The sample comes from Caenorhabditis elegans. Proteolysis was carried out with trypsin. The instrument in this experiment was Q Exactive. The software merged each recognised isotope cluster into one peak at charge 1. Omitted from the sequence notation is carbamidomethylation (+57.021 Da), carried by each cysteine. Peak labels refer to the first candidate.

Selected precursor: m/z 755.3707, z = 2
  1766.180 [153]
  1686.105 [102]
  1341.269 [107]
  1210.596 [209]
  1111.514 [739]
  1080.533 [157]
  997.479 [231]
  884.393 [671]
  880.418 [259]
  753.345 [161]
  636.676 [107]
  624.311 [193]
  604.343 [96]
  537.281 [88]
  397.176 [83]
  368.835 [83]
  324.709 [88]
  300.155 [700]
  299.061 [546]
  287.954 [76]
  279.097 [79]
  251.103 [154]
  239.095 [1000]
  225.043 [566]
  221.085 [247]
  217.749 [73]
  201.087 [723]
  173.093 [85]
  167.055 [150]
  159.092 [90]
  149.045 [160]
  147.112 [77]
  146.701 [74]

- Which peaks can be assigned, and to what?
  537.281 (y5); 624.311 (y6); 753.345 (y7); 884.393 (y8); 997.479 (y9); 1111.514 (y10); 1210.596 (y11); 201.087 (b2); 300.155 (b3); 173.093 (a2)

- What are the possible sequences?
  AEVVNLMESAGFSR (0.99)

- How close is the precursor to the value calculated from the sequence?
  Error in ppm: -1.6 (calculated m/z 755.3719).

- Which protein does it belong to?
  Structural maintenance of chromosomes protein 3 (smc-3, B2FDA8), residues 120 to 133.

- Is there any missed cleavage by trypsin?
  None were missed.

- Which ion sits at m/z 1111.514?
  The ion at m/z 1111.514 is y10, corresponding to the last 10 residues (NLMESAGFSR), charge 1+.